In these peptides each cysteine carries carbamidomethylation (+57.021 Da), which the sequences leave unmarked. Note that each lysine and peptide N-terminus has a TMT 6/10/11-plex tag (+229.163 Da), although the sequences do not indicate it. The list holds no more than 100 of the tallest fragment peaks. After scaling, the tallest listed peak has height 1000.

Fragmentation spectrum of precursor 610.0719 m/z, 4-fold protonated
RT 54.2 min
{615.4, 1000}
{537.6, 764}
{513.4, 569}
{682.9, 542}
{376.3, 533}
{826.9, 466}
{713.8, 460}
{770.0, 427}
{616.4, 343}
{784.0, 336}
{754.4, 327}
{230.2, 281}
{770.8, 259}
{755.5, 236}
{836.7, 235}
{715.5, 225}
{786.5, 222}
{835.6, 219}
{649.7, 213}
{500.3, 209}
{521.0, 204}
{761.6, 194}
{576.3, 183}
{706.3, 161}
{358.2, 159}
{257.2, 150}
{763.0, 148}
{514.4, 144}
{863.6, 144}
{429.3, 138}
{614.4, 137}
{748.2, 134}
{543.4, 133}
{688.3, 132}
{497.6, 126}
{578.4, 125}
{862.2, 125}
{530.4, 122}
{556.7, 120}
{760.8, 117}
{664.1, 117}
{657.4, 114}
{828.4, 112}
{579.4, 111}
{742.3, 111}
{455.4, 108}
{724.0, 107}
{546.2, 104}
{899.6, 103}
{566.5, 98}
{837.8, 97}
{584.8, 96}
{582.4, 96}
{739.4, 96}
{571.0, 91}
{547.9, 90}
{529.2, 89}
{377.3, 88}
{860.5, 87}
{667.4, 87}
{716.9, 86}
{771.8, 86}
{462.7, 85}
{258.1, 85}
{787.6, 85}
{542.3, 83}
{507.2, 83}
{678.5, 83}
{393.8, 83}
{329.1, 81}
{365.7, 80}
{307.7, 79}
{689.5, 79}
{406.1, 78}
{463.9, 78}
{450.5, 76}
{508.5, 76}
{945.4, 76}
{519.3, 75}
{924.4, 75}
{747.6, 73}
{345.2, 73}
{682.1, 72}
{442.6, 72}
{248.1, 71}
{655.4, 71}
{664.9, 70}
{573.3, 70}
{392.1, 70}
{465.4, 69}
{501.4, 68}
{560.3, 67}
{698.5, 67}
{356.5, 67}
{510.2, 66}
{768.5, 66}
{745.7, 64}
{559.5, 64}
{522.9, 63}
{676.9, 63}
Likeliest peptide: GAAADPCAMHDVIIATTHK (0.99)
PTMs: only the fixed ones
Mass error: -3.0 ppm
Explained intensity: 44%
Cleavages seen: 14 of 18
Species: Pelagomonas calceolata
Stretches of unproven order: G1-A3, C7-A8, H10-D11
Explained peaks: 376.3 y1, 513.4 y2, 614.4 y3, 307.7 y3²⁺, 715.5 y4, 786.5 y5, 899.6 y6, 450.5 y6²⁺, 682.9 y10²⁺, 748.2 y11²⁺, 863.6 y13²⁺, 429.3 b3, 500.3 b4, 615.4 b5, 537.6 b9²⁺, 664.1 b11²⁺, 713.8 b12²⁺, 770.0 b13²⁺, 862.2 b15²⁺, 698.5 y4-NH3, 768.5 y5-H2O, 377.3 y1 13C, 501.4 b4 13C, 514.4 y2 13C, 616.4 b5 13C, 787.6 y5 13C

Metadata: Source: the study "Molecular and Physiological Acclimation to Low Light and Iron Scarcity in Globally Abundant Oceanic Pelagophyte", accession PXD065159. In terms of species, the sample is from Pelagomonas calceolata. The digesting enzyme was trypsin. Instrument used: LTQ Orbitrap Velos. Fragmentation used: CID. Fragments were measured at unit resolution, so match them within 0.5 m/z.